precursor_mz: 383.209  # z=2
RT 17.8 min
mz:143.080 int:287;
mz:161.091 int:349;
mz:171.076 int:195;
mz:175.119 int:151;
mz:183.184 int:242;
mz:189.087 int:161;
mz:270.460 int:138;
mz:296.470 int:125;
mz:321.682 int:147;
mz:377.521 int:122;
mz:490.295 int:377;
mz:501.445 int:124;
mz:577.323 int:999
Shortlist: {"STSLTTR": 0.90}
Formula: C30H56N10O13; Explained intensity: 65%; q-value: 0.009; Source protein: Mucin-6 (MUC6, Q6W4X9); Position in protein: 2273-2279; Neutral mass: 764.403 Da
Peak identities: 161.091 a_2 | 171.076 b_2-H2O | 175.119 y_1 | 189.087 b_2 | 490.295 y_4 | 577.323 y_5

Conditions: The sample analysed here came from Homo sapiens. The study looks for proteins that interact with MNP33, a newly found 28-amino-acid mitochondrial microprotein that protects against hepatic steatosis. Proteins were immunoprecipitated from human cells, run on a gel, and excised bands were analysed by LC-MS/MS in duplicate experiments. Conditions of this sample: extract: immunoprecipitate, in-gel tryptic digest. The digesting enzyme was trypsin. Instrument used: Orbitrap Exploris 480. Fragmentation used: HCD.